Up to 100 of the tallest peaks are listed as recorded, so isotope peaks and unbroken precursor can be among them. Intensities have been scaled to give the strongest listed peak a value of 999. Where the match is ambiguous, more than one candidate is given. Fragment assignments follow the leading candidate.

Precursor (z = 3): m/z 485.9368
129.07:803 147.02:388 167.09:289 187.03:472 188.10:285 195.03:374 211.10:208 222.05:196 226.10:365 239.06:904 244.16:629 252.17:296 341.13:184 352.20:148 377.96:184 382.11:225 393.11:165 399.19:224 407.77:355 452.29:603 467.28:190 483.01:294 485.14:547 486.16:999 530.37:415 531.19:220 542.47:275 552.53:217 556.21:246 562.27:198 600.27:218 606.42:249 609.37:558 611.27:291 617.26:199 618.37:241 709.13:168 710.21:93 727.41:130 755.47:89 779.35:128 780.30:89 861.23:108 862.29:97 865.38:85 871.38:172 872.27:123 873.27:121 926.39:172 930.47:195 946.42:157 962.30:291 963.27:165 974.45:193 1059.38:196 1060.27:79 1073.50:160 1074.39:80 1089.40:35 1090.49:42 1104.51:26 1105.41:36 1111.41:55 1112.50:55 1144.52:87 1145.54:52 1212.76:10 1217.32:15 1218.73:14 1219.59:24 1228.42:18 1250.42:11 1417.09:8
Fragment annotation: 147.02 -> y1 +K; 244.16 -> y2 +P; 382.11 -> y6^2; 1104.51 -> y9 +DIL; 609.37 -> y10^2 +I; 452.29 -> y11^3 +H; 239.06 -> b2 +TH; 352.20 -> b3 +I; 467.28 -> b4 +D; 483.01 -> b8^2; 1111.41 -> b9 +F; 556.21 -> b9^2; 1212.76 -> b10 +T; 129.07 -> y1-H2O; 226.10 -> y2-H2O; 600.27 -> y10-H2O^2; 562.27 -> b5-H2O; 946.42 -> b8-H2O; 211.10 -> a2
Putative peptide: THIDILRDFTPK
Estimated probability: 0.99
Other contenders: none close
Modified residues: none
Formula: C66H106N18O19
Calculated monoisotopic mass: 1454.7882 Da
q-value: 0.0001
Neutral mass: 1454.789 Da
Order not fixed by the main ion series: R7-D8

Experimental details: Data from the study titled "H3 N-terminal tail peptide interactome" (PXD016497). The sample was obtained from Xenopus laevis. Sample details: material: egg extract; extract: biotinylated H3.3 N-terminal tail peptide pull-down, streptavidin beads. Protein cleavage by trypsin. MS/MS on Orbitrap Fusion, fragmentation by HCD. The fragment scans are low resolution (about ±0.5 m/z).